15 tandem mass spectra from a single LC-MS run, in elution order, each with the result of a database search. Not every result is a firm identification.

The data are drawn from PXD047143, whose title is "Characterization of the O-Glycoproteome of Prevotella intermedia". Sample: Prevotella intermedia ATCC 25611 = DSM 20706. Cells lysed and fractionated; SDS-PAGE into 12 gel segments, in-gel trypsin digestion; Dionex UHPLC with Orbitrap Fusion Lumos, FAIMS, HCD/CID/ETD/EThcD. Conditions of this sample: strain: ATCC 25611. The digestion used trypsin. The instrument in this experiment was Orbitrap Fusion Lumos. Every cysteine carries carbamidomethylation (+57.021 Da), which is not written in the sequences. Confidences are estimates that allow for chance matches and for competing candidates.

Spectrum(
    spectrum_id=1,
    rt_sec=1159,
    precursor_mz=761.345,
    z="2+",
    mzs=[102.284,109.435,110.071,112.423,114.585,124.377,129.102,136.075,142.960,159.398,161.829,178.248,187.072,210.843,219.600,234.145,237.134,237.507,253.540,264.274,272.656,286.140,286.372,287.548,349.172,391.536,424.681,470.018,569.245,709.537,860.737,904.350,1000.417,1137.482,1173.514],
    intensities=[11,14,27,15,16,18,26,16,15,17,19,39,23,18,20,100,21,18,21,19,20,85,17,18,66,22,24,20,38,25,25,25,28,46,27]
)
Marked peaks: 234.145: y2 | 349.172: y3 | 1000.417: y9 | 1137.482: y10 | 569.245: y10^2 | 187.072: b2 | 286.140: b3 | 1173.514: b11 | 129.102: y1-H2O | 237.134: internal VH | 110.071: imm. H | 136.075: imm. Y
Matches:
1. GEVVHTNDGTYN[+0.9840]SK (0.85)
2. anything else (0.15)
Explained intensity: 53%
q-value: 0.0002
Order not shown by the fragments: G1-E2, T6-Y11, S13-K14

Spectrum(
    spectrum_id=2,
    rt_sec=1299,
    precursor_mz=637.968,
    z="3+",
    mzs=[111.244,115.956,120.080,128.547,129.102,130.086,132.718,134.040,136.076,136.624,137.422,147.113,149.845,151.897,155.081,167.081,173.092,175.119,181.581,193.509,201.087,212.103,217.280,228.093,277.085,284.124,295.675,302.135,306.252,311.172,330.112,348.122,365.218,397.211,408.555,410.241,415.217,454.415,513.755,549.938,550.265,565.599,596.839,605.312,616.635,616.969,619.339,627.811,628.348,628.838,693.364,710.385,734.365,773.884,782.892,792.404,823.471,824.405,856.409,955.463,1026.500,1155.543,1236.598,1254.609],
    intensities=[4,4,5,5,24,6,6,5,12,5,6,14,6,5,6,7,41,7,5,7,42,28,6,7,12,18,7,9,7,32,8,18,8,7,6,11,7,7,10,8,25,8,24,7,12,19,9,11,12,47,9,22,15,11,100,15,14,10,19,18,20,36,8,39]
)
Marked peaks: 147.113: y1 | 550.265: y4 | 792.404: y6 | 955.463: y7 | 1026.500: y8 | 513.755: y8^2 | 1155.543: y9 | 1254.609: y10 | 627.811: y10^2 | 734.365: y12^2 | 782.892: y13^2 | 856.409: y14^2 | 201.087: b2 | 348.122: b3 | 129.102: y1-H2O | 130.086: y1-NH3 | 1236.598: y10-H2O | 773.884: y13-H2O^2 | 824.405: y14-CH4SO^2 | 284.124: b3-CH4SO | 330.112: b3-H2O | 173.092: a2 | 616.635: precursor-CH4SO^3 | 212.103: internal PN | 277.085: internal EM[+15.9949] | 311.172: internal PNV | 410.241: internal PNVV | 136.076: imm. Y | 616.969: precursor-CH4SO^3 iso1
Matches:
1. AEM[+15.9949]PNVVEAYNKYH[+15.9949]SK (0.70)
2. anything else (0.30)

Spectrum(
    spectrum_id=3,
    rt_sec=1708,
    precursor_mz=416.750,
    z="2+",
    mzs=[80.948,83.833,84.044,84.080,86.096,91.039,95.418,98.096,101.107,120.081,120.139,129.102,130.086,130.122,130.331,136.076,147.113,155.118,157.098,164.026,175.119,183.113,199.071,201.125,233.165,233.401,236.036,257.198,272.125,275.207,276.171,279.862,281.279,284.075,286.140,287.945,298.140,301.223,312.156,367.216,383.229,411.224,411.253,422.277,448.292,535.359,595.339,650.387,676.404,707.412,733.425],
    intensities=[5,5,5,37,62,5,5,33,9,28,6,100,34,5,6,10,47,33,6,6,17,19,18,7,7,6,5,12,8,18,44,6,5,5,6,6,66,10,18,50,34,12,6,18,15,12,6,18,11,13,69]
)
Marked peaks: 147.113: y1 | 275.207: y2 | 422.277: y3 | 535.359: y4 | 650.387: y5 | 707.412: y6 | 183.113: b2 | 298.140: b3 | 411.224: b4 | 129.102: y1-H2O | 130.086: y1-NH3 | 257.198: y2-H2O | 98.096: a1 | 155.118: a2 | 383.229: a4 | 276.171: internal FK | 286.140: internal GDI | 84.080: imm. K-NH3 | 86.096: imm. L/I | 101.107: imm. K | 120.081: imm. F
Matches:
1. [+26.0157]-VGDIFKK (0.40)
2. anything else (0.60)

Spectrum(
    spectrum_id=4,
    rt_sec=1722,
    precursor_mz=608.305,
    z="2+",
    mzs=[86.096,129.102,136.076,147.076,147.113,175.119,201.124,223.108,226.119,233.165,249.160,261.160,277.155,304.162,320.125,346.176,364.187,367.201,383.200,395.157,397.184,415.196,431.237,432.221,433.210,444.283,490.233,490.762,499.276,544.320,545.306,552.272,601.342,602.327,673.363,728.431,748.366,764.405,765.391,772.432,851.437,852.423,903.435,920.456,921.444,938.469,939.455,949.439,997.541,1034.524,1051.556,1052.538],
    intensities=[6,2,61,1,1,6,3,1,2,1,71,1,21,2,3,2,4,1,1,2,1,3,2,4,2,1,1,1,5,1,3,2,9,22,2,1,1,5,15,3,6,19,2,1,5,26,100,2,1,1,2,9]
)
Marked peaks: 175.119: y1 | 304.162: y2 | 432.221: y3 | 545.306: y4 | 602.327: y5 | 765.391: y6 | 383.200: y6^2 | 852.423: y7 | 939.455: y8 | 1052.538: y9 | 277.155: b2 | 364.187: b3 | 415.196: y3-NH3 | 748.366: y6-NH3 | 921.444: y8-H2O | 1034.524: y9-H2O | 346.176: b3-H2O | 433.210: b4-H2O | 249.160: a2 | 201.124: internal LS | 395.157: internal SSYG | 86.096: imm. L/I | 136.076: imm. Y
Matches:
1. YLSSYGIQQ[+0.9840]R (0.98)
Explained intensity: 80%
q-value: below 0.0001
Order not shown by the fragments: none

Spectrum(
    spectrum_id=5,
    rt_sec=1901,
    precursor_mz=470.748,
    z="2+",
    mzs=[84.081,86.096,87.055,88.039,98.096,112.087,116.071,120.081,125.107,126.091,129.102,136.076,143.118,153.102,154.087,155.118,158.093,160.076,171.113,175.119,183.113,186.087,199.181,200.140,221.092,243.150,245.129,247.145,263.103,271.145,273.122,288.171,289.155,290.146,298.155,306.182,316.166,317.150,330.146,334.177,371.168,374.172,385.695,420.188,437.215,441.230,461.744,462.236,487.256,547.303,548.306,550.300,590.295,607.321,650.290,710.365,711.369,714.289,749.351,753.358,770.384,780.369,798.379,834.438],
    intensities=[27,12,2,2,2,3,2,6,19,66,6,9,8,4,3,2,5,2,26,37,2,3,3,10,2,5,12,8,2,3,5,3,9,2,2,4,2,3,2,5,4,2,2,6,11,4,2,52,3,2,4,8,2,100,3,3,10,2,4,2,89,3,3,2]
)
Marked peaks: 175.119: y1 | 290.146: y2 | 437.215: y3 | 550.300: y4 | 607.321: y5 | 770.384: y6 | 385.695: y6^2 | 171.113: b1 | 334.177: b2 | 158.093: y1-NH3 | 273.122: y2-NH3 | 420.188: y3-NH3 | 590.295: y5-NH3 | 753.358: y6-NH3 | 316.166: b2-H2O | 317.150: b2-NH3 | 374.172: b3-NH3 | 487.256: b4-NH3 | 749.351: b6-NH3 | 143.118: a1 | 306.182: a2 | 461.744: precursor-H2O^2 | 462.236: precursor-NH3^2 | 221.092: internal YG | 263.103: internal FD | 84.081: imm. K-NH3 | 86.096: imm. L/I | 88.039: imm. D | 112.087: imm. R-NH3 | 120.081: imm. F | 136.076: imm. Y
Matches:
1. [+42.0106]-KYGLFDR (0.90)
Explained intensity: 68%
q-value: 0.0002
Order not shown by the fragments: none

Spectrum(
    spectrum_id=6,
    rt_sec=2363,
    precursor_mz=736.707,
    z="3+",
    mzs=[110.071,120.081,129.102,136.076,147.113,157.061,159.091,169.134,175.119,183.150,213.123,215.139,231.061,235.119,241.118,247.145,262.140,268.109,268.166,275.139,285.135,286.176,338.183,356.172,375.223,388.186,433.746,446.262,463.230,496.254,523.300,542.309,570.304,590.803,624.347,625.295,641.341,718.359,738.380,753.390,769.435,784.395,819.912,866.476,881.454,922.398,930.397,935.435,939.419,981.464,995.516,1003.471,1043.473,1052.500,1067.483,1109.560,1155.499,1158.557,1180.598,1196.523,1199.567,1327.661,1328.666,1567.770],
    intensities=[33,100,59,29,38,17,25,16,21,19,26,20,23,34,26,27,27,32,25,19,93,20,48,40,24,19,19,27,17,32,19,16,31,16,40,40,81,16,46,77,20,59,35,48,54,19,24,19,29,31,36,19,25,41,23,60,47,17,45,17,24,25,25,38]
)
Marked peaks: nothing assigned
Matches: no confident match

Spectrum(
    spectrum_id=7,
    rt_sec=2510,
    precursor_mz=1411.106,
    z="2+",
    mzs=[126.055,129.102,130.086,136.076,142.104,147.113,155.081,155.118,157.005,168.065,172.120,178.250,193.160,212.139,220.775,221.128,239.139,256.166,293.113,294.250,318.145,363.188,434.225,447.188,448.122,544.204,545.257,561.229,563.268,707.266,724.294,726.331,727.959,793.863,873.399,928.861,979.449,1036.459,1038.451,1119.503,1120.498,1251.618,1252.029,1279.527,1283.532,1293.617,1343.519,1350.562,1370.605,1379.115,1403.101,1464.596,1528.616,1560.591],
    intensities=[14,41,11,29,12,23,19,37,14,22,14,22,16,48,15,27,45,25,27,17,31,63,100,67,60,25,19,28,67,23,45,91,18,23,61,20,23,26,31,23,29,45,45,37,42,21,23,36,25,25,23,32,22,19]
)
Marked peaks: 147.113: y1 | 363.188: y3 | 434.225: y4 | 563.268: y5 | 726.331: y6 | 873.399: y7 | 1036.459: y8 | 1343.519: y10 | 1528.616: y12 | 1283.532: y21^2 | 256.166: b2 | 979.449: b8 | 1293.617: b11 | 129.102: y1-H2O | 130.086: y1-NH3 | 545.257: y5-H2O | 1119.503: y9-CH4SO | 1279.527: y10-CH4SO | 1350.562: y11-CH4SO | 239.139: b2-NH3 | 1379.115: precursor-CH4SO^2 | 318.145: internal PGY | 447.188: internal PGYE | 561.229: internal PGYEN | 724.294: internal PGYENY | 136.076: imm. Y | 1120.498: y9-CH4SO iso1
Matches:
1. [+26.0157]-TKPGYENYSNLNACM[+15.9949]YFYEASEK (0.45)
2. anything else (0.55)

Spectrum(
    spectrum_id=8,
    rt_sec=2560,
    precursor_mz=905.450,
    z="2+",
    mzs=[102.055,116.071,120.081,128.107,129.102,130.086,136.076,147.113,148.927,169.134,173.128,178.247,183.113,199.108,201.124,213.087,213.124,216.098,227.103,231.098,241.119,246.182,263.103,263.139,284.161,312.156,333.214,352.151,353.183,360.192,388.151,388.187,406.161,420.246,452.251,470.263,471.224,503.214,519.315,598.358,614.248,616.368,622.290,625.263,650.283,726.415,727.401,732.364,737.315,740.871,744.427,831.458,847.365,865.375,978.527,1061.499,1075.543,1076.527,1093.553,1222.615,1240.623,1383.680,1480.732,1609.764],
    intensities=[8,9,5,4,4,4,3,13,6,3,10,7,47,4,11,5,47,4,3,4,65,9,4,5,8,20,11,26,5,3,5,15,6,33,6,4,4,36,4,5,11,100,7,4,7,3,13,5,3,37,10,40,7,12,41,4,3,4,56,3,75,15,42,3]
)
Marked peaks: 147.113: y1 | 246.182: y2 | 333.214: y3 | 420.246: y4 | 519.315: y5 | 616.368: y6 | 744.427: y7 | 831.458: y8 | 978.527: y9 | 1093.553: y10 | 1240.623: y11 | 1383.680: y12 | 1480.732: y13 | 740.871: y13^2 | 1609.764: y14 | 201.124: b2 | 129.102: y1-H2O | 130.086: y1-NH3 | 598.358: y6-H2O | 726.415: y7-H2O | 727.401: y7-NH3 | 1075.543: y10-H2O | 1076.527: y10-NH3 | 1222.615: y11-H2O | 732.364: y13-NH3^2 | 183.113: b2-H2O | 312.156: b3-H2O | 173.128: a2 | 199.108: internal EP-CO | 213.087: internal TE-H2O | 213.124: internal PE[+14.0157]-CO | 216.098: internal SQ | 227.103: internal EP | 231.098: internal TE | 241.119: internal PE[+14.0157] | 263.103: internal FD | 284.161: internal PVS | 388.151: internal E[+14.0157]FD-H2O | 388.187: internal PE[+14.0157]F | 406.161: internal E[+14.0157]FD | 470.263: internal PVSSV | 503.214: internal PE[+14.0157]FD | 650.283: internal PE[+14.0157]FDF | 737.315: internal PE[+14.0157]FDFS | 102.055: imm. E | 120.081: imm. F
Matches:
1. VTEPE[+14.0157]FDFSQPVSSVK (0.90)
Explained intensity: 87%
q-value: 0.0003
Order not shown by the fragments: V1-T2

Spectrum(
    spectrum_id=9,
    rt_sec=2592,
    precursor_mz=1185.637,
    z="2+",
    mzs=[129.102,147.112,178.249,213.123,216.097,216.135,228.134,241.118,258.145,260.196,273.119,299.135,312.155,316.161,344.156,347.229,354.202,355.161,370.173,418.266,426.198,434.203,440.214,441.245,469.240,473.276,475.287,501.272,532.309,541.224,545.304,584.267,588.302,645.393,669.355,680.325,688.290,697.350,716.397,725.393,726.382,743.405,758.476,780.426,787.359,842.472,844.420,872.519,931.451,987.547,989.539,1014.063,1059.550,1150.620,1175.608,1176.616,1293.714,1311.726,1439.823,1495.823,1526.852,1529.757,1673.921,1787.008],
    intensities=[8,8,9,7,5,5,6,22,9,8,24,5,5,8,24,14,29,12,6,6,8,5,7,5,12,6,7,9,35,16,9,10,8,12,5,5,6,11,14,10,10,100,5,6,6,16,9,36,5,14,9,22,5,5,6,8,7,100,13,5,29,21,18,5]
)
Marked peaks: 147.112: y1 | 260.196: y2 | 347.229: y3 | 418.266: y4 | 475.287: y5 | 532.309: y6 | 645.393: y7 | 758.476: y8 | 872.519: y10 | 987.547: y11 | 1311.726: y14 | 1439.823: y15 | 1526.852: y16 | 1673.921: y17 | 1787.008: y18 | 1014.063: y20^2 | 273.119: b3 | 344.156: b4 | 584.267: b6 | 697.350: b7 | 844.420: b8 | 931.451: b9 | 1059.550: b10 | 129.102: y1-H2O | 1293.714: y14-H2O | 680.325: b7-NH3 | 316.161: a4 | 669.355: a7 | 213.123: internal PE[+14.0157]-CO | 216.097: internal GAS | 216.135: internal SK | 228.134: internal NI | 241.118: internal PE[+14.0157] | 312.155: internal APE[+14.0157] | 354.202: internal PE[+14.0157]L | 370.173: internal SNAP | 426.198: internal NAPE[+14.0157] | 440.214: internal PNID | 501.272: internal PE[+14.0157]LF | 588.302: internal PE[+14.0157]LFS | 716.397: internal PE[+14.0157]LFSK
Matches:
1. ASNAPE[+14.0157]LFSKPNIDGGLIGGASLK (0.90)
Explained intensity: 66%
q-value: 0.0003
Order not shown by the fragments: A1-N3, P5-E6, P11-I13

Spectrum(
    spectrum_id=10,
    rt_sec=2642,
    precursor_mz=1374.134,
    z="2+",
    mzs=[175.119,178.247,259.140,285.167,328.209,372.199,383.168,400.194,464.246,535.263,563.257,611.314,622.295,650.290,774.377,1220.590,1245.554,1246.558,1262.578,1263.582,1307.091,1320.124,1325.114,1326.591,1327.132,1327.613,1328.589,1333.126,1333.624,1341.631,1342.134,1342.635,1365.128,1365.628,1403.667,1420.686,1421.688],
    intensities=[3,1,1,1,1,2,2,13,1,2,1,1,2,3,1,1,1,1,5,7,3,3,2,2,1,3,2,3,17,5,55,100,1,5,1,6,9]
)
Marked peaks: 175.119: y1 | 464.246: y4 | 611.314: y5 | 774.377: y6 | 1420.686: y11 | 285.167: b2 | 400.194: b3 | 563.257: b4 | 650.290: b5 | 259.140: y2-NH3 | 1403.667: y11-NH3 | 383.168: b3-NH3 | 1262.578: b11-CH4SO | 372.199: a3 | 535.263: a4 | 622.295: a5 | 1341.631: precursor-CH4SO^2 | 1365.128: precursor-NH3^2 | 1263.582: b11-CH4SO iso1 | 1342.134: precursor-CH4SO^2 iso1 | 1342.635: precursor-CH4SO^2 iso2 | 1365.628: precursor-NH3^2 iso1 | 1421.688: y11 iso1
Matches:
1. RQDYSPM[+15.9949]LFGDQYNQLYFTSTR as its M+1 isotope (0.90)
Explained intensity: 85%
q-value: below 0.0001
Order not shown by the fragments: R1-Q2, P6-D11, Q12-L16, T19-T21

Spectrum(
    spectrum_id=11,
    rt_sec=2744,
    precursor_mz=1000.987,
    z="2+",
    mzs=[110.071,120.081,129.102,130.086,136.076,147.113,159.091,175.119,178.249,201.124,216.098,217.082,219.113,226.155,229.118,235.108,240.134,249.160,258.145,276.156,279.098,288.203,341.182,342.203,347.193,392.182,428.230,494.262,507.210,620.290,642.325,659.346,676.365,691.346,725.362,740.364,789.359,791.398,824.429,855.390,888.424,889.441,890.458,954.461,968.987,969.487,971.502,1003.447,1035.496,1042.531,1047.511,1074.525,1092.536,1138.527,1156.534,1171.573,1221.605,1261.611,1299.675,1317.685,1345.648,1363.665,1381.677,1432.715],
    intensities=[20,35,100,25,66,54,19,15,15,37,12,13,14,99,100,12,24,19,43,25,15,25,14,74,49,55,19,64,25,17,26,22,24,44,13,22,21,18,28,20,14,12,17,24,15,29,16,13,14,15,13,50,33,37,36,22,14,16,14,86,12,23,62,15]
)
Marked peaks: 147.113: y1 | 276.156: y2 | 347.193: y3 | 494.262: y4 | 740.364: y6 | 855.390: y7 | 954.461: y8 | 1156.534: y9 | 1381.677: y11 | 691.346: y11^2 | 229.118: b2 | 342.203: b3 | 620.290: b5 | 1047.511: b8 | 1261.611: b10 | 129.102: y1-H2O | 130.086: y1-NH3 | 258.145: y2-H2O | 676.365: y6-CH4SO | 791.398: y7-CH4SO | 890.458: y8-CH4SO | 1092.536: y9-CH4SO | 1138.527: y9-H2O | 1317.685: y11-CH4SO | 1363.665: y11-H2O | 659.346: y11-CH4SO^2 | 1432.715: y12-CH4SO | 201.124: a2 | 968.987: precursor-CH4SO^2 | 219.113: internal FA | 226.155: internal PK | 279.098: internal YD | 341.182: internal DPK | 392.182: internal DLY | 428.230: internal PKW[+15.9949] | 507.210: internal DLYD | 642.325: internal PKW[+15.9949]VD | 789.359: internal PKW[+15.9949]VDM[+15.9949] | 120.081: imm. F | 136.076: imm. Y | 159.091: imm. W | 969.487: precursor-CH4SO^2 iso1
Matches:
1. IDLYDPKW[+15.9949]VDM[+15.9949]VFAEK (0.75)
2. anything else (0.25)

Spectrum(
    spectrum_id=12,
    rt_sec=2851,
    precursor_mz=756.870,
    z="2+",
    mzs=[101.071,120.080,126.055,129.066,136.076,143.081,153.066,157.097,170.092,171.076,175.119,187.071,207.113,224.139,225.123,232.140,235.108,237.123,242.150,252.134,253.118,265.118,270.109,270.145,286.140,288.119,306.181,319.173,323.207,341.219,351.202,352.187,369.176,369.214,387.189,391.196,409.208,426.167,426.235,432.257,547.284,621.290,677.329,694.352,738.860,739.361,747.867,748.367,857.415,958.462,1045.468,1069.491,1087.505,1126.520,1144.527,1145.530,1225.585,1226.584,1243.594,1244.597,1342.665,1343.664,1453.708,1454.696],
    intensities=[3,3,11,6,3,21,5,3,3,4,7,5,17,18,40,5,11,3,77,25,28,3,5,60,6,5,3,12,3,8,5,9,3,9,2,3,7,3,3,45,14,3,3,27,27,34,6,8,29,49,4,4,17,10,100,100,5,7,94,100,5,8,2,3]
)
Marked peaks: nothing assigned
Matches: no reliable match

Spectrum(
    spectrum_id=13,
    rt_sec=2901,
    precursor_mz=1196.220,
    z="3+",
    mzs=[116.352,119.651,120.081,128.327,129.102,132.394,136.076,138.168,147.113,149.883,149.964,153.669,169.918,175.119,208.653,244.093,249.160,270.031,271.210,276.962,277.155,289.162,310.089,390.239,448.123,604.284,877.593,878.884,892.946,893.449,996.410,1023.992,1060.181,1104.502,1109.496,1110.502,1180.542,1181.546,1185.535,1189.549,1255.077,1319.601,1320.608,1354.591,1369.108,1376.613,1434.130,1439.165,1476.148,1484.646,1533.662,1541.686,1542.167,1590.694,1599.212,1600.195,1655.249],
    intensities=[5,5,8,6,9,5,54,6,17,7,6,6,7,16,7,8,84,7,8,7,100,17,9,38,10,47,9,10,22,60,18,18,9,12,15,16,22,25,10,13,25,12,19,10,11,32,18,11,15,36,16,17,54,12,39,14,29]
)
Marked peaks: 175.119: y1 | 289.162: y2 | 604.284: y4 | 996.410: y8 | 1109.496: y9 | 1180.542: y10 | 892.946: y15^2 | 1023.992: y17^2 | 1189.549: y20^2 | 1255.077: y21^2 | 1319.601: y22^2 | 1376.613: y23^2 | 1434.130: y24^2 | 1484.646: y25^2 | 1542.167: y26^2 | 1655.249: y28^2 | 277.155: b2 | 390.239: b3 | 1476.148: y25-NH3^2 | 1533.662: y26-NH3^2 | 249.160: a2 | 244.093: internal NE | 120.081: imm. F | 136.076: imm. Y | 893.449: y15^2 iso1 | 1110.502: y9 iso1 | 1181.546: y10 iso1
Matches:
1. LYLLDTDNEMN[+0.9840]SEFDRPITHALYGGDWENR as its M+1 isotope (0.90)
Explained intensity: 73%
Order not shown by the fragments: L1-Y2, N11-E13, F14-D15, R16-H20, Y23-D26, W27-E28

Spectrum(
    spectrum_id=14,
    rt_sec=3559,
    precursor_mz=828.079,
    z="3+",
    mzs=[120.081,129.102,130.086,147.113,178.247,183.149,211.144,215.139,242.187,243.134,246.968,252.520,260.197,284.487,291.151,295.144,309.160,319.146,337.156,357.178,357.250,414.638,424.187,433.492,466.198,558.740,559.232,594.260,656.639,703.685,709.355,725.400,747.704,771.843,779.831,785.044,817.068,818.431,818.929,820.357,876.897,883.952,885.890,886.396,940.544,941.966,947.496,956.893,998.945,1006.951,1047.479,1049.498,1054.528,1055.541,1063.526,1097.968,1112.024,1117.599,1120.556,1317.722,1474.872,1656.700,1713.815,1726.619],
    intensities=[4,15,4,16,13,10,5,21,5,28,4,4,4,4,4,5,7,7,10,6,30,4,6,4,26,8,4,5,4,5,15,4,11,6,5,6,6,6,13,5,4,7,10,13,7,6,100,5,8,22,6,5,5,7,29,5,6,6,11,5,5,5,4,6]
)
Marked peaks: 147.113: y1 | 260.197: y2 | 357.250: y3 | 940.544: y9 | 883.952: y16^2 | 1063.526: y19^2 | 709.355: y19^3 | 1120.556: y20^2 | 243.134: b2 | 357.178: b3 | 129.102: y1-H2O | 130.086: y1-NH3 | 242.187: y2-H2O | 1054.528: y19-H2O^2 | 1112.024: y20-NH3^2 | 215.139: a2 | 120.081: imm. F
Matches:
1. LENPFDNYIIGLDEGAVNIPLK with a calcium ion in place of two protons (+37.947 Da); the site is not settled (0.20)
2. LENPFDNYILGLDEGAVNIPLK plus a calcium ion in place of two protons (+37.947 Da), site not determined (0.20)
3. anything else (0.60)

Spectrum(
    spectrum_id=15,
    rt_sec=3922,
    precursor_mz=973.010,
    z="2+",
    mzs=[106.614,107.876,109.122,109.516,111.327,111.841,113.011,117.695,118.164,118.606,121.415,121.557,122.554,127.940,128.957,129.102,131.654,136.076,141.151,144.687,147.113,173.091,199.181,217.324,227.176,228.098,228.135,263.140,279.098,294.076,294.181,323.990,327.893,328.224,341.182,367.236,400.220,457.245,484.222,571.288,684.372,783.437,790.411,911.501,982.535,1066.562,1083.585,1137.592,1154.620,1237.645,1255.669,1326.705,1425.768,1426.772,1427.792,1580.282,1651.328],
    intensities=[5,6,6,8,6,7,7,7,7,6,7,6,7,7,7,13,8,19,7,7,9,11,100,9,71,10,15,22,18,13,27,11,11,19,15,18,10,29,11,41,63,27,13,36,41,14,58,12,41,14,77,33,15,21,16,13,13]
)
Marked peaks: 147.113: y1 | 294.181: y2 | 457.245: y3 | 571.288: y4 | 684.372: y5 | 227.176: b2 | 328.224: b3 | 129.102: y1-H2O | 367.236: b4-H2O | 199.181: a2 | 136.076: imm. Y
Matches:
1. LITGCVATATAQALNYFK as its M+3 isotope (0.80)
2. anything else (0.20)